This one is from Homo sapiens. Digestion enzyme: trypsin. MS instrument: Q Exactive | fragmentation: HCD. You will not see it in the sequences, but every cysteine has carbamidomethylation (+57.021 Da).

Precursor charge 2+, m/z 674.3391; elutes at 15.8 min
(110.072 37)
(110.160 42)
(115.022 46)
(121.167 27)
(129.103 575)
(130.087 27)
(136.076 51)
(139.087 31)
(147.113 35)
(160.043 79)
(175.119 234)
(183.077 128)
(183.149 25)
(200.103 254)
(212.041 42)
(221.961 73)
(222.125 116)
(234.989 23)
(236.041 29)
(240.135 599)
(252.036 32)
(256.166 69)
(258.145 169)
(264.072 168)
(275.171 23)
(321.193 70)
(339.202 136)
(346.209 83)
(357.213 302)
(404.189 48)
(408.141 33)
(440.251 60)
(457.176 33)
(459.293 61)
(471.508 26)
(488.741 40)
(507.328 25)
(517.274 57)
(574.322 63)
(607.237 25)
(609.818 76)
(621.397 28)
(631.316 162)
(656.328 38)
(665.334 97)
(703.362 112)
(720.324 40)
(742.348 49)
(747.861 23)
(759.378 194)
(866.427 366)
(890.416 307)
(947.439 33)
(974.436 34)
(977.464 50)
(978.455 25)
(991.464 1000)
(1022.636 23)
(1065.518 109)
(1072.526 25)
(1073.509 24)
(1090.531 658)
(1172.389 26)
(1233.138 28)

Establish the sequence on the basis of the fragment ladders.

For the precursor at m/z 674.3391 in charge state 2+, the neutral mass is 1346.664 Da.

We read the y series from the C-terminus, starting from water plus a proton (19.018):
y1 175.119: +156.101 = R
y3 404.189: +229.070 = a gap (could be D + N, in either order)
y4 517.274: +113.085 = L/I
y5 631.316: +114.042 = N
y6 759.378: +128.062 = Q
y7 890.416: +131.038 = M
y8 991.464: +101.048 = T
y9 1090.531: +99.067 = V
The whole peptide (MH+) lies 257.14 above the last y ion, matching a gap (could be E + K, or R + T, in either order)

The b series is read from the N-terminus and starts from a proton (1.007):
b2 258.145: +257.138 = a gap (could be E + K, or R + T, in either order)
b3 357.213: +99.068 = V

Together the steps give [257.138 Da]VTMQNL[229.070 Da]R, with each open stretch written as its mass. L = Leu or Ile.

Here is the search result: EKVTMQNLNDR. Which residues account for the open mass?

- EK: calculated 257.138, observed 257.138
- ND: calculated 229.070, observed 229.070
Calculated mass 1346.661 Da; observed 1346.664 Da.

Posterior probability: 0.99
Explained peaks: {"y(1)": 175.119, "y(3)": 404.189, "y(4)": 517.274, "y(5)": 631.316, "y(6)": 759.378, "y(7)": 890.416, "y(8)": 991.464, "y(9)": 1090.531, "y(10)^2": 609.818, "b(2)": 258.145, "b(3)": 357.213, "y(6)-NH3": 742.348, "y(8)-NH3": 974.436, "y(9)-H2O": 1072.526, "y(9)-NH3": 1073.509, "b(2)-H2O": 240.135, "b(3)-H2O": 339.202, "b(4)-H2O": 440.251, "precursor-H2O^2": 665.334}